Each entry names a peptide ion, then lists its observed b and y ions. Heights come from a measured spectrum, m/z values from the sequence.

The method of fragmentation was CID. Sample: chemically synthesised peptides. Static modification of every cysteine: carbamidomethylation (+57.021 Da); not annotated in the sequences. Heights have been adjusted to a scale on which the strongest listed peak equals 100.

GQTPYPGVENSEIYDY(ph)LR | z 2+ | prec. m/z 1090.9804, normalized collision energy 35
531.233 [5.00] "y3"
547.251 [4.00] "b5"
646.260 [5.00] "y4"
800.394 [4.00] "b8"
809.323 [23.00] "y5"
817.859 [41.99] "y13(2+)"
899.390 [3.00] "y14(2+)"
922.407 [7.00] "y6"
929.436 [3.00] "b9"
947.917 [100.00] "y15(2+)"
998.440 [32.01] "y16(2+)"
1043.479 [3.00] "b10"
1051.450 [5.00] "y7"
1062.470 [2.00] "y17(2+)"
1130.511 [1.00] "b11"
1138.482 [7.00] "y8"
1252.525 [10.00] "y9"
1259.554 [2.00] "b12"
1372.638 [5.00] "b13"
1381.567 [11.00] "y10"
1480.636 [3.00] "y11"
1535.701 [2.00] "b14"
1537.657 [4.00] "y12"
1634.710 [56.01] "y13"
1650.728 [2.00] "b15"
1797.773 [2.00] "y14"
1894.826 [5.00] "y15"

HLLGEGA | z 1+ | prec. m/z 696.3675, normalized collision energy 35
251.150 [40.99] "b2"
276.119 [4.00] "y3"
333.140 [3.00] "y4"
364.234 [21.00] "b3"
421.256 [11.00] "b4"
446.225 [49.00] "y5"
550.298 [100.00] "b5"
559.309 [16.00] "y6"
607.320 [26.00] "b6"

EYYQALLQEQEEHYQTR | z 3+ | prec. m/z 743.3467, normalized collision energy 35
293.113 [3.00] "b2"
456.177 [2.00] "b3"
481.720 [5.00] "y7(2+)"
545.749 [3.00] "y8(2+)"
567.289 [5.00] "y4"
584.235 [2.00] "b4"
610.271 [15.00] "y9(2+)"
655.272 [2.00] "b5"
674.300 [48.00] "y10(2+)"
730.842 [100.00] "y11(2+)"
768.356 [2.00] "b6"
787.384 [70.02] "y12(2+)"
822.902 [85.99] "y13(2+)"
881.440 [2.00] "b7"
886.932 [33.01] "y14(2+)"
968.463 [27.00] "y15(2+)"

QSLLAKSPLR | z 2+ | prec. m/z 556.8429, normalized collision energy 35
175.119 [5.00] "y1"
216.098 [47.00] "b2"
288.203 [1.00] "y2"
300.695 [2.00] "y5(2+)"
329.182 [56.01] "b3"
336.214 [4.00] "y6(2+)"
385.256 [22.00] "y3"
392.756 [9.00] "y7(2+)"
442.266 [20.00] "b4"
449.298 [50.98] "y8(2+)"
469.787 [2.00] "b9(2+)"
472.288 [89.99] "y4"
492.814 [5.00] "y9(2+)"
513.303 [33.01] "b5"
600.383 [62.99] "y5"
641.398 [6.00] "b6"
671.420 [100.00] "y6"
728.430 [11.00] "b7"
784.504 [66.02] "y7"
897.588 [37.01] "y8"
938.567 [8.00] "b9"
984.620 [18.99] "y9"